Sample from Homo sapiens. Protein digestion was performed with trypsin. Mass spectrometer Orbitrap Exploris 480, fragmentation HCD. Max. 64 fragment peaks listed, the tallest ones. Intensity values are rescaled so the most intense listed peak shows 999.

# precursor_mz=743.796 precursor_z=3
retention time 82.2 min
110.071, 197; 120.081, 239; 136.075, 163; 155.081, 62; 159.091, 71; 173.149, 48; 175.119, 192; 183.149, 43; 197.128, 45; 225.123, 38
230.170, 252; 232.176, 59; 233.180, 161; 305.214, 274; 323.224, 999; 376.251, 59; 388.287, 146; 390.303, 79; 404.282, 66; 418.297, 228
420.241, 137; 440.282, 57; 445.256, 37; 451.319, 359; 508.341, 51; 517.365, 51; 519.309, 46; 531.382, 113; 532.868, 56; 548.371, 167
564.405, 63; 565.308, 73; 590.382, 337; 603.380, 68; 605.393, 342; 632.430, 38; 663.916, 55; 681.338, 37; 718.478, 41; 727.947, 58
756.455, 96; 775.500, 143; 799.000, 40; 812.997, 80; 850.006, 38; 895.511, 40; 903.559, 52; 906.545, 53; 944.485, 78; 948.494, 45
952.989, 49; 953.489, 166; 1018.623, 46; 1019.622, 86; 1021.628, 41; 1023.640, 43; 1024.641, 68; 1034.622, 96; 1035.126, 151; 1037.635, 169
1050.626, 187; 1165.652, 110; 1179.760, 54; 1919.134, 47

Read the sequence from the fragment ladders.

Taking the precursor at m/z 743.796 with its charge of 3+, we get a neutral mass of 2228.366 Da.

y fragments, read from the C-terminus, starting with one water and one proton (19.018):
y1 451.319: +432.301 = K(+304.21)
y2 548.371: +97.052 = P
y3 605.393: +57.022 = G
y4 718.478: +113.085 = L/I
y5 775.500: +57.022 = G
y6 903.559: +128.059 = Q
y7 1050.626: +147.067 = F
y8 1165.652: +115.026 = tentatively D
Last y -> MH+ (whole peptide): 1063.72 = a gap of unknown composition

b series from the N-terminal end, starting value H+ (1.007):
b1 418.297: +417.290 = L/I with the terminal +304.21
b2 531.382: +113.085 = L/I
b3 632.430: +101.048 = T
b5 1179.760: +547.330 = a mass that would fit D + K(+304.21)

Given the precursor mass, the b ion at 632.430 and the y ion at 1165.652 break bonds that are 432.30 apart: K(+304.21)

That gives [TMTpro]-LLTK[TMTpro][115.026]FQGLGPK[TMTpro]; these steps do not settle the rest. Read L as L or I.

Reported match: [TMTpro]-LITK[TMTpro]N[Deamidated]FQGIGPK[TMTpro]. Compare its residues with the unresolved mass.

- N[Deamidated]: calculated 115.027, observed 115.026
The peptide's calculated mass is 2228.371 Da.

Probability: 99%
Labelled peaks: 120.081 imm F | 305.214 whole tag | 390.303 a1 | 418.297 b1 | 451.319 y1 | 531.382 b2 | 532.868 b4++ | 548.371 y2 | 590.382 b5++ | 605.393 y3 | 632.430 b3 | 663.916 b6++ | 718.478 y4 | 727.947 b7++ | 756.455 b8++ | 775.500 y5 | 812.997 b9++ | 850.006 y10++ | 903.559 y6 | 906.545 y11++ | 1050.626 y7 | 1165.652 y8 | 1179.760 b5